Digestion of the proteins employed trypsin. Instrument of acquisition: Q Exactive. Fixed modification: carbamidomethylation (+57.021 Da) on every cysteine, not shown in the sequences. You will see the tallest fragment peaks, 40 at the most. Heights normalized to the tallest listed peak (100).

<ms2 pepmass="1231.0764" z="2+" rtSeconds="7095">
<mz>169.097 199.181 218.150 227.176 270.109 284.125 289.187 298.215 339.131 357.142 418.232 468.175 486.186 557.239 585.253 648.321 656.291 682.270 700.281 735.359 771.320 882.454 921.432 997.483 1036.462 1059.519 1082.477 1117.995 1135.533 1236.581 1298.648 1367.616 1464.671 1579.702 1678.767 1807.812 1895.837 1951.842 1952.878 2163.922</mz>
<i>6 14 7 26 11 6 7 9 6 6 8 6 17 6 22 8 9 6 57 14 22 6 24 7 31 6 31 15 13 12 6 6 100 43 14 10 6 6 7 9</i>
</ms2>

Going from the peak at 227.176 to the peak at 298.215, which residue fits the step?
Gap of 71.039 observed, consistent with residue mass 71.037 for alanine (A).

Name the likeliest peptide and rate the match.
LIAPDGSEVDPMTVDWSTEEAAK, probability 99%

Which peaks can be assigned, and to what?
218.150 -> y2+, 289.187 -> y3+, 418.232 -> y4+, 648.321 -> y6+, 735.359 -> y7+, 921.432 -> y8+, 1036.462 -> y9+, 1135.533 -> y10+, 1236.581 -> y11+, 1367.616 -> y12+, 1464.671 -> y13+, 1579.702 -> y14+, 1678.767 -> y15+, 1807.812 -> y16+, 1951.842 -> y18+, 2163.922 -> y20+, 1082.477 -> y20++, 1117.995 -> y21++, 227.176 -> b2+, 298.215 -> b3+, 882.454 -> b9+, 997.483 -> b10+, 199.181 -> a2+, 169.097 -> int(AP), 270.109 -> int(PDG), 284.125 -> int(APD), 357.142 -> int(PDGS), 486.186 -> int(PDGSE), 585.253 -> int(PDGSEV)

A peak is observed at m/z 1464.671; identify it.
The signal at m/z 1464.671 is annotated y13+: the last 13 residues (PMTVDWSTEEAAK), charge 1+.